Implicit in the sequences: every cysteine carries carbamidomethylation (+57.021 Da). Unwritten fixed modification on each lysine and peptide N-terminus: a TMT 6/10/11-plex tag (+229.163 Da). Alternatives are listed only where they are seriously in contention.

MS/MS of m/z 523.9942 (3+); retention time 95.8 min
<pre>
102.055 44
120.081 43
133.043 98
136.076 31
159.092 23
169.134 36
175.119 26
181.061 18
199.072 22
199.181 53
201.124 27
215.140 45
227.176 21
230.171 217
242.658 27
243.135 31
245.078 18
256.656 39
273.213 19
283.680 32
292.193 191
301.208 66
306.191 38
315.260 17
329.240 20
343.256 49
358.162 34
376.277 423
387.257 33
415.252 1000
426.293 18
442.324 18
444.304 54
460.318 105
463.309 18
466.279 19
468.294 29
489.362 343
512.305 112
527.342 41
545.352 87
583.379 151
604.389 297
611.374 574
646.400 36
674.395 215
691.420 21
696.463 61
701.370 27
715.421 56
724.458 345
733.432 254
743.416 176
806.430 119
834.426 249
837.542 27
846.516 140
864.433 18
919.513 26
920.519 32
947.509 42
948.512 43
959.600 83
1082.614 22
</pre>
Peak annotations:
376.277,y1
489.362,y2
604.389,y3
733.432,y4
846.516,y5
959.600,y6
301.208,b1
415.252,b2
512.305,b3
611.374,b4
724.458,b5
837.542,b6
715.421,y4-H2O
273.213,a1
387.257,a2
583.379,a4
696.463,a5
199.181,int II-CO
215.140,int IE-CO
227.176,int II
243.135,int IE
245.078,int ED
358.162,int IED
102.055,imm E
230.171,cleaved tag
Proposed sequence: ANPVIIEDLK
Reliability: 0.99
Explained intensity: 67% | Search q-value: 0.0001 | Protein's organism: Desulfitobacterium hafniense | Observed mass: 1568.961 Da | Residues whose order the peaks leave open: none

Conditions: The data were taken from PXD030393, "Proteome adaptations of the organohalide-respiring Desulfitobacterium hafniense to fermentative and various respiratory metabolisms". Organism: Desulfitobacterium hafniense DCB-2. Experimental condition: strain: DCB-2; material: cells; extract: OFF-Gel peptide fraction; fraction: 01. Proteolytic enzyme: trypsin. The instrument in this experiment was Orbitrap Fusion Lumos; ions were fragmented by HCD.